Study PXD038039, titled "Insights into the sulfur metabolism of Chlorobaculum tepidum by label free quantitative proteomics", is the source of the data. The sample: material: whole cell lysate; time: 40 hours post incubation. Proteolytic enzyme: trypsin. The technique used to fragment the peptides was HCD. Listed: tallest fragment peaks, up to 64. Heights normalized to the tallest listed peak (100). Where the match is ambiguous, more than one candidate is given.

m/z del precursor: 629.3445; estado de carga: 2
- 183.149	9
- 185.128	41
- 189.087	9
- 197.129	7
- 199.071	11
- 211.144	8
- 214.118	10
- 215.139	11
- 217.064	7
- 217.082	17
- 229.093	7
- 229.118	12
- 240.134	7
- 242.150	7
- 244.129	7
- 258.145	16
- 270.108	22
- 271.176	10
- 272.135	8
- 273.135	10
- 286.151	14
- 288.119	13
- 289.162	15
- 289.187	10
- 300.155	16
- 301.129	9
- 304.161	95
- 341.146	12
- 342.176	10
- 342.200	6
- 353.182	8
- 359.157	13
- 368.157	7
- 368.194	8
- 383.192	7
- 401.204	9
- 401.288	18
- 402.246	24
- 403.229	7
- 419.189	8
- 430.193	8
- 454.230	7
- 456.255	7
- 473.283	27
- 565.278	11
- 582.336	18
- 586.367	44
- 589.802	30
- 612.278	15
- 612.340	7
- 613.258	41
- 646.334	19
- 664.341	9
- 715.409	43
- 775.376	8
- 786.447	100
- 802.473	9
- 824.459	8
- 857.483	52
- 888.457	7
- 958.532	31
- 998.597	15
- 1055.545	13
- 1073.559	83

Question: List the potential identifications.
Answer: AIDTAAEIALNR
Probability: 0.99

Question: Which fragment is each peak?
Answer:
* 185.128 = b2
* 189.087 = internal DT-CO
* 199.071 = internal DT-H2O
* 217.082 = internal DT
* 229.118 = internal ID
* 244.129 = internal TAA
* 270.108 = internal DTA-H2O
* 272.135 = y2-NH3
* 288.119 = internal DTA
* 289.162 = y2
* 300.155 = b3
* 359.157 = internal DTAA
* 383.192 = b4-H2O
* 401.204 = b4
* 402.246 = y3
* 454.230 = b5-H2O
* 456.255 = y4-NH3
* 473.283 = y4
* 586.367 = y5
* 715.409 = y6
* 786.447 = y7
* 857.483 = y8
* 958.532 = y9
* 1055.545 = y10-H2O
* 1073.559 = y10